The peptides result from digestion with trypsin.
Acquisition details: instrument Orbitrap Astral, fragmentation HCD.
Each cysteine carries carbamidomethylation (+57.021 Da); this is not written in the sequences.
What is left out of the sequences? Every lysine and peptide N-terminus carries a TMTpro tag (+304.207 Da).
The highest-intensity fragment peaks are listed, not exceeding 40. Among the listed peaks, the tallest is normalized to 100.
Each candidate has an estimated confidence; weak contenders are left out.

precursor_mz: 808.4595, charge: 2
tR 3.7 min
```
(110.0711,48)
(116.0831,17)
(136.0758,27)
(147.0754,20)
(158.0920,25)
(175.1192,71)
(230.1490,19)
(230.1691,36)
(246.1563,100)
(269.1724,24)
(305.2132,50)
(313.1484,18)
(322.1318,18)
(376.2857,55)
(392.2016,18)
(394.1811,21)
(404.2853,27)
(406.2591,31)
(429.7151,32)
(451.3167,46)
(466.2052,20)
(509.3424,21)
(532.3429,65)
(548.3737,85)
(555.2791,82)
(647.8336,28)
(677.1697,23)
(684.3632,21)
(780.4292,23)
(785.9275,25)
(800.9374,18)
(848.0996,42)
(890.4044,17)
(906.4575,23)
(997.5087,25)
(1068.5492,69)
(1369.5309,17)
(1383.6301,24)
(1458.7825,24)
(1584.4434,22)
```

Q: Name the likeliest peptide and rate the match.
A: VQAAYCAPK
Match confidence: confident

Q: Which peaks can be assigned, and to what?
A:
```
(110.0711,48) none
(116.0831,17) none
(136.0758,27) immonium Y
(147.0754,20) none
(158.0920,25) none
(175.1192,71) none
(230.1490,19) none
(230.1691,36) none
(246.1563,100) none
(269.1724,24) none
(305.2132,50) tag ion
(313.1484,18) none
(322.1318,18) none
(376.2857,55) a1
(392.2016,18) none
(394.1811,21) none
(404.2853,27) b1
(406.2591,31) none
(429.7151,32) none
(451.3167,46) y1
(466.2052,20) none
(509.3424,21) none
(532.3429,65) b2
(548.3737,85) y2
(555.2791,82) none
(647.8336,28) none
(677.1697,23) none
(684.3632,21) none
(780.4292,23) none
(785.9275,25) none
(800.9374,18) none
(848.0996,42) none
(890.4044,17) none
(906.4575,23) none
(997.5087,25) b6
(1068.5492,69) b7
(1369.5309,17) none
(1383.6301,24) none
(1458.7825,24) none
(1584.4434,22) none
```

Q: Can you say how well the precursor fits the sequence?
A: Referenced to the computed m/z of 808.4597, the error is -0.3 ppm.

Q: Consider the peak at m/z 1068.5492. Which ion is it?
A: m/z 1068.5492 is identified as b7, representing the first 7 residues (VQAAYCA), charge 1+.

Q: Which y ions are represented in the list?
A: y1 and y2.

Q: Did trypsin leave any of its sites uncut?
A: No missed sites.